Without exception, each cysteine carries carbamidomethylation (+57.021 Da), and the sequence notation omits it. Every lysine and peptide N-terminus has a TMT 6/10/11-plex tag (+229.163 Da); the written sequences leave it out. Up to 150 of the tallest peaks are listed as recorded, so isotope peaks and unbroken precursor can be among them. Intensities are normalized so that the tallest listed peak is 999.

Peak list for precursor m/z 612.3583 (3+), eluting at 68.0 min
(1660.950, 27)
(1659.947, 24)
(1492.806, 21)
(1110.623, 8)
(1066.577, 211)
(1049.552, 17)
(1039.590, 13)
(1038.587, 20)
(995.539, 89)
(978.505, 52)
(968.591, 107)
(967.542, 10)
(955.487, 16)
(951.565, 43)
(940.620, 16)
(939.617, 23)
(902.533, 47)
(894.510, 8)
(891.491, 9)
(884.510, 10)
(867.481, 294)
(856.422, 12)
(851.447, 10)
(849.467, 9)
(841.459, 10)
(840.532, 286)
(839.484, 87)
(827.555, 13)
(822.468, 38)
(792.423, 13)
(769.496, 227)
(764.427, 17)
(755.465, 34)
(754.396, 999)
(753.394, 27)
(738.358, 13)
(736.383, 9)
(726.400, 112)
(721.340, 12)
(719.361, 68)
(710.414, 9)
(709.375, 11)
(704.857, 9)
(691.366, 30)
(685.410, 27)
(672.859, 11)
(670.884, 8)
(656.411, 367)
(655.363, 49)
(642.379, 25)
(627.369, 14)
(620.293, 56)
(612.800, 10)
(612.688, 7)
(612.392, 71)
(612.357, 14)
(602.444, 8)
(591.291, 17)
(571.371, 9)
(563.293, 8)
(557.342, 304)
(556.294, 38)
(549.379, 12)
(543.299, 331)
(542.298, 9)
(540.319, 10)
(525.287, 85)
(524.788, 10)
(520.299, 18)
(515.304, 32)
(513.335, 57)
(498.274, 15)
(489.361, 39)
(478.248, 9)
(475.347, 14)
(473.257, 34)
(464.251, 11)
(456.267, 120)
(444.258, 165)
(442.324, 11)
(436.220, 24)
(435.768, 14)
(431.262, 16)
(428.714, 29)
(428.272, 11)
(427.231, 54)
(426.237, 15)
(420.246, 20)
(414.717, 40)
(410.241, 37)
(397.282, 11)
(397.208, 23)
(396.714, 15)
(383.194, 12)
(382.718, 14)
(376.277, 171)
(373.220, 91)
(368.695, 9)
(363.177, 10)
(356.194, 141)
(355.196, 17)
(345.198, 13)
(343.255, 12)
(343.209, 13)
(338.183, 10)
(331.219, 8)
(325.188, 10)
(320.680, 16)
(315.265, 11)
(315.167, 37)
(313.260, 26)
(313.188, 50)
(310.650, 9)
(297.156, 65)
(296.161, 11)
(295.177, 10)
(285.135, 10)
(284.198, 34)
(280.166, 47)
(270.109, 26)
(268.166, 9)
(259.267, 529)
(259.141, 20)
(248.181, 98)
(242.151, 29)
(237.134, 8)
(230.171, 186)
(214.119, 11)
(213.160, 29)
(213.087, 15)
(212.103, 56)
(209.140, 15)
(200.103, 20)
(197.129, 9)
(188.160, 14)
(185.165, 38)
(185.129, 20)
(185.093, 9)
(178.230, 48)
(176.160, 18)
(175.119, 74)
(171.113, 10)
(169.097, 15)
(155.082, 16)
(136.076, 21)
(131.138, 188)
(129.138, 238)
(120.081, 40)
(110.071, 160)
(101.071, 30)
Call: PESPNIQAIVIAPTR
Reliability: 99%
Theoretical neutral mass: 1834.0515 Da | Backbone bonds with an ion: 11 of 14 | Taxon: Bacillus subtilis | Termini: one end was not made by the enzyme
Peak labels: 101.07 [imm Q], 129.14 [tag reporter], 131.14 [tag reporter], 169.10 [int. AP], 175.12 [y1], 185.09 [int. SP], 185.13 [int. AI], 185.17 [int. IV-CO], 200.10 [int. QA], 212.10 [int. PN], 213.16 [int. IV], 214.12 [y4-NH3++], 230.17 [whole tag], 242.15 [int. IQ], 259.14 [y2-NH3], 284.20 [int. AIV], 313.19 [int. IQA], 325.19 [int. PNI], 356.19 [y3-NH3], 373.22 [y3], 397.28 [int. AIVI], 427.23 [y4-NH3], 428.27 [a2], 444.26 [y4], 456.27 [b2], 515.30 [a3], 525.29 [b3-H2O], 540.32 [y5-NH3], 543.30 [b3], 557.34 [y5], 612.36 [parent+++], 612.69 [parent+++ 13C], 656.41 [y6], 726.40 [a5], 736.38 [b5-H2O], 754.40 [b5], 769.50 [y7], 839.48 [a6], 840.53 [y8], 849.47 [b6-H2O], 867.48 [b6], 951.57 [y9-NH3], 967.54 [a7], 968.59 [y9], 978.51 [b7-NH3], 995.54 [b7], 1038.59 [a8], 1039.59 [a8 13C], 1049.55 [b8-NH3], 1066.58 [b8]

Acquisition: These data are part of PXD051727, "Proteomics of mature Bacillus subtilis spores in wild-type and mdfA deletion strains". Organism of origin: Bacillus subtilis PY79. Conditions of this sample: strain: PY79; material: mature spores; extract: high pH reversed-phase peptide fraction; fraction: 5. Protein cleavage by trypsin. Tandem mass spectra were obtained on Orbitrap Fusion.